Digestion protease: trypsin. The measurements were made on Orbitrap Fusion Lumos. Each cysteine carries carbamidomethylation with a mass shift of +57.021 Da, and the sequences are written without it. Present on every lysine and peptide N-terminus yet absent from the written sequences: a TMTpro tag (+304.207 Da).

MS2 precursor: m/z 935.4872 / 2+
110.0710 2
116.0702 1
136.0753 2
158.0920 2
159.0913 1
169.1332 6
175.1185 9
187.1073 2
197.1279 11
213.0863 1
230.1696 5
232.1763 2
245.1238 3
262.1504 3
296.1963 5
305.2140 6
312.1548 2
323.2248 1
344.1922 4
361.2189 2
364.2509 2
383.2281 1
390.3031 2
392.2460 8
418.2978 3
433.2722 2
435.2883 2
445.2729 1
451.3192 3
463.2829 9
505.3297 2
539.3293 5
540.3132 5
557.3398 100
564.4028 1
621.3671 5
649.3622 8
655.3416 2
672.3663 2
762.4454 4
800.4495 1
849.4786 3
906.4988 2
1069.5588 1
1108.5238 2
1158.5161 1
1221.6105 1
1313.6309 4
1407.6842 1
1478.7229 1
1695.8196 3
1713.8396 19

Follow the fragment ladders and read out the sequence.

A precursor at m/z 935.4872 with charge 2+ means a neutral mass of 1868.960 Da.

Starting from water plus a proton (19.018), the y series reads from the C-terminus:
y1 175.1185: +156.1007 = R
y2 262.1504: +87.0319 = S
y3 361.2189: +99.0685 = V
y5 557.3398: +196.1209 = a gap that may be P + V (this step gives no order)
y6 672.3663: +115.0265 = D
y(n) 1108.5238: +436.1575 = a stretch of undetermined residues
y(n) 1221.6105: +113.0867 = L/I
y(n) 1407.6842: +186.0737 = W
y(n) 1478.7229: +71.0387 = A
Last y ion to MH+: 391.24 = S with the terminal +304.21

The b-ion series, read from the N-terminus, with a start of 1.007 (one proton):
b1 392.2460: +391.2387 = S with the terminal +304.21
b2 463.2829: +71.0369 = A
b3 649.3622: +186.0793 = W
b4 762.4454: +113.0832 = L/I
b5 849.4786: +87.0332 = S
b6 906.4988: +57.0202 = G
b7 1069.5588: +163.0600 = Y
b9 1313.6309: +244.0721 = a gap that may be D + E, or M(+15.99) + P (this step gives no order)

Between the cleavages of b 1069.5588 and y 672.3663, by the precursor mass: 129.05 = E

So far the sequence reads SAWLSGYED[196.1209 Da]VSR, with masses in place of the unread parts. L stands for leucine or isoleucine, which have the same mass.

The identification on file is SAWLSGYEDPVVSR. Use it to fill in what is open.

196.1209: PV, 196.121 by calculation
Calculated mass 1868.959 Da; observed 1868.960 Da.

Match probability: 99%
Explained peaks:
175.1185  y1 +R
262.1504  y2 +S
361.2189  y3 +V
557.3398  y5 +PV
672.3663  y6 +D
1108.5238  y10
1221.6105  y11 +L
1407.6842  y12 +W
1478.7229  y13 +A
392.2460  b1 +S
463.2829  b2 +A
649.3622  b3 +W
762.4454  b4 +L
849.4786  b5 +S
906.4988  b6 +G
1069.5588  b7 +Y
1313.6309  b9 +ED
158.0920  y1-NH3
245.1238  y2-NH3
344.1922  y3-NH3
539.3293  y5-H2O
540.3132  y5-NH3
655.3416  y6-NH3
445.2729  b2-H2O
364.2509  a1
435.2883  a2
621.3671  a3
169.1332  PV-CO internal
187.1073  VS internal
197.1279  PV internal
213.0863  DP internal
296.1963  PVV internal
312.1548  DPV internal
383.2281  PVVS internal
136.0753  immonium Y
159.0913  immonium W
305.2140  cleaved tag